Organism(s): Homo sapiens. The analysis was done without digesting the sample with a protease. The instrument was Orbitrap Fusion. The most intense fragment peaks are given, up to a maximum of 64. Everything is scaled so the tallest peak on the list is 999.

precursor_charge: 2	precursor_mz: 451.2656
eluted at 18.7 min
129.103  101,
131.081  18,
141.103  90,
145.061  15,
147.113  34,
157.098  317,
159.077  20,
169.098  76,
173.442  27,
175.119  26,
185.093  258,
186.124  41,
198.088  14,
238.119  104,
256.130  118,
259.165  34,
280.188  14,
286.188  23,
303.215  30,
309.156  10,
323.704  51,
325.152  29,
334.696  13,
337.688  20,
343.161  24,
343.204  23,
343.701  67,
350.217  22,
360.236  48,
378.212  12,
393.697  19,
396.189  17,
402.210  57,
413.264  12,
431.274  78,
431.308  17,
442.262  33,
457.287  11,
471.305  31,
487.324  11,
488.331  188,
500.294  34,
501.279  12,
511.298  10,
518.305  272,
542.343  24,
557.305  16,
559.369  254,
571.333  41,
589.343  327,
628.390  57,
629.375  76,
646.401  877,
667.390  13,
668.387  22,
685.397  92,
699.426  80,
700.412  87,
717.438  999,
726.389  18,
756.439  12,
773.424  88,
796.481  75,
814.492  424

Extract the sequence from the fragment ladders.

The precursor ion at m/z 451.2656 carries charge 2+, so its neutral mass is 900.517 Da.

Start at 19.018 (water plus a proton) and follow the y series from the C-terminus:
y1 147.113: +128.095 = K
y2 303.215: +156.102 = R
y3 431.308: +128.093 = K
y4 488.331: +57.023 = G
y5 559.369: +71.038 = A
y6 646.401: +87.032 = S
y7 717.438: +71.037 = A
y8 814.492: +97.054 = P
From the final y ion to the whole peptide (MH+): 87.03 = S

We read the b series from the N-terminus, starting from a proton (1.007):
b2 185.093: +184.086 = a gap that may be P + S (this step gives no order)
b3 256.130: +71.037 = A
b4 343.161: +87.031 = S

For the matched peptide, SPASAGKRK, the calculated mass is 900.514 Da.

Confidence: 0.99
Explained peaks: y1 (147.113); y2 (303.215); y3 (431.308); y4 (488.331); y5 (559.369); y5^2 (280.188); y6 (646.401); y6^2 (323.704); y7 (717.438); y8 (814.492); b2 (185.093); b3 (256.130); b4 (343.161); b8^2 (378.212); y1-H2O (129.103); y2-NH3 (286.188); y4-NH3 (471.305); y5-NH3 (542.343); y6-H2O (628.390); y6-NH3 (629.375); y7-H2O (699.426); y7-NH3 (700.412); y7-H2O^2 (350.217); y8-H2O (796.481); b3-H2O (238.119); b4-H2O (325.152); b5-H2O (396.189); a2 (157.098); parent-H2O^2 (442.262); int AS-CO (131.081); int PA-CO (141.103); int AS (159.077); int PA (169.098); int GK (186.124); int AGKR (413.264)